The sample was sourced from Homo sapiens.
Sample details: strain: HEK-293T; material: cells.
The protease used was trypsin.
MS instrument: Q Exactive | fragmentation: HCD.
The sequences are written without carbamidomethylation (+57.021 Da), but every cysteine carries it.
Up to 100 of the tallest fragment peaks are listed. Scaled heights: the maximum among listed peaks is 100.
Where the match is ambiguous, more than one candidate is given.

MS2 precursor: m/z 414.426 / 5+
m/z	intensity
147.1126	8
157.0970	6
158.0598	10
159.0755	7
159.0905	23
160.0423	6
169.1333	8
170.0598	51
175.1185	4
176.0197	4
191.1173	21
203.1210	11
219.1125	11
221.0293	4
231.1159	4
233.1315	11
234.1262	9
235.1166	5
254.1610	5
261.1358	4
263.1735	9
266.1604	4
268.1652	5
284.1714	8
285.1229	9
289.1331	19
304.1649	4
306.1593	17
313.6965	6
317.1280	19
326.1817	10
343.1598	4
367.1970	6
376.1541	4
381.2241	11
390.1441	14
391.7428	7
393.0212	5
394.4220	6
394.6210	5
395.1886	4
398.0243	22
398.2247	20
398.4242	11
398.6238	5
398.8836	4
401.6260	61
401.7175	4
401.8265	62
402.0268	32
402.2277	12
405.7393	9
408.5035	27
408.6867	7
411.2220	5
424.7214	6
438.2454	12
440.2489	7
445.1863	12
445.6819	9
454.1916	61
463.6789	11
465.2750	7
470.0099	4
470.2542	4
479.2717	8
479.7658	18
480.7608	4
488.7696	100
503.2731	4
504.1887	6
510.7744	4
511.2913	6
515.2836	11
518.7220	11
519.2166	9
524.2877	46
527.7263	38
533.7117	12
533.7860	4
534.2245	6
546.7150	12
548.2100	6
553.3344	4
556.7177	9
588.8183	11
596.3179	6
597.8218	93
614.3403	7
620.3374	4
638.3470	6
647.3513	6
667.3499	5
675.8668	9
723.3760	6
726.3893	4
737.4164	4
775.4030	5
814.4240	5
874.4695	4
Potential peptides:
- M(+15.99)LDKLTGVFAPRPSTGPHK 0.99
Modifications: oxidation on M1
Elemental formula: C92H150N26O26S
Calculated mass: 2067.0935 Da
Share of listed intensity explained: 47%
Specificity: one end was not made by the enzyme
Order not shown by the fragments: M1-D3, K4-L5, P11-R12, P13-T15
Peak annotations: 147.1126 is y1, 191.1173 is y3²⁺, 233.1315 is a2, 266.1604 is y2-H2O, 284.1714 is y2, 304.1649 is int GVF, 326.1817 is y9³⁺, 343.1598 is int PSTG, 376.1541 is b3, 381.2241 is y3, 398.8836 is y11³⁺, 401.6260 is precursor-CH4SO⁵⁺, 401.8265 is precursor-CH4SO⁵⁺ isotope, 402.0268 is precursor-CH4SO⁵⁺ 2nd isotope, 402.2277 is precursor-CH4SO⁵⁺ 3rd isotope, 438.2454 is y4, 440.2489 is b4-CH4SO, 479.7658 is y9-H2O²⁺, 488.7696 is y9²⁺, 515.2836 is y10-H2O²⁺, 524.2877 is y10²⁺, 553.3344 is b5-CH4SO, 588.8183 is y11-H2O²⁺, 596.3179 is int PRPSTG, 597.8218 is y11²⁺, 638.3470 is y12-H2O²⁺, 647.3513 is y12²⁺, 667.3499 is y13-NH3²⁺, 675.8668 is y13²⁺, 723.3760 is y7, 726.3893 is y14²⁺, 775.4030 is b7, 874.4695 is b8